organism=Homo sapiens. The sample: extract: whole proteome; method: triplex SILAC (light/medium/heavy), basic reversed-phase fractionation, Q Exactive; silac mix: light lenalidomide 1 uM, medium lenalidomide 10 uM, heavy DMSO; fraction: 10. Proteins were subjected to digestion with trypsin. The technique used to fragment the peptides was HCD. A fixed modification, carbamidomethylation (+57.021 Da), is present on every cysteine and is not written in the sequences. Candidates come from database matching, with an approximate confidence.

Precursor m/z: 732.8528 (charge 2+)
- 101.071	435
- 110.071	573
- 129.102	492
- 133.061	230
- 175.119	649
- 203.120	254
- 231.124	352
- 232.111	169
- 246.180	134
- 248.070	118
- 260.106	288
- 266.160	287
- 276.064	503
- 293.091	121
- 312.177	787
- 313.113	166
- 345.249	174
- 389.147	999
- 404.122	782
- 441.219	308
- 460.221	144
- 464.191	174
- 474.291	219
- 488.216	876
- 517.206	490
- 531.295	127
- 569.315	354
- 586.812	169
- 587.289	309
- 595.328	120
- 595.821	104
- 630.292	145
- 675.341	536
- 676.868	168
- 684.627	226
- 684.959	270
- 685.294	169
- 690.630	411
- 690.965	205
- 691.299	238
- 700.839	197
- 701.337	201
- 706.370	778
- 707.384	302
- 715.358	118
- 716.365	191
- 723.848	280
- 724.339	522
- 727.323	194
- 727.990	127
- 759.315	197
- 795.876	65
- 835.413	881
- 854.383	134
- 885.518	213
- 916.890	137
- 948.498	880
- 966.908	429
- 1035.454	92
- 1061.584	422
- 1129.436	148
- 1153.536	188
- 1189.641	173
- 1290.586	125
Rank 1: DCQLLEHKEHR, 99%
Modifications: only the fixed ones
Formula: C60H97N21O20S
Cleavages seen: 10 of 10
Measured neutral mass: 1463.691 Da
Ion assignments: y6 at 835.413, y7 at 948.498, y2 at 312.177, b3 at 404.122, y5 at 706.370, y1 at 175.119, imm H at 110.071, y10^2+ at 675.341, parent-NH3^2+ at 724.339, b2 at 276.064, b4 at 517.206, imm Q at 101.071, y8 at 1061.584, y4 at 569.315, y3 at 441.219, HK internal at 266.160, parent-H2O^2+ at 723.848, b9 at 1153.536, y9 at 1189.641, y9-NH3^2+ at 586.812, b5 at 630.292, y8^2+ at 531.295, b10 at 1290.586, y9^2+ at 595.328, a2 at 248.070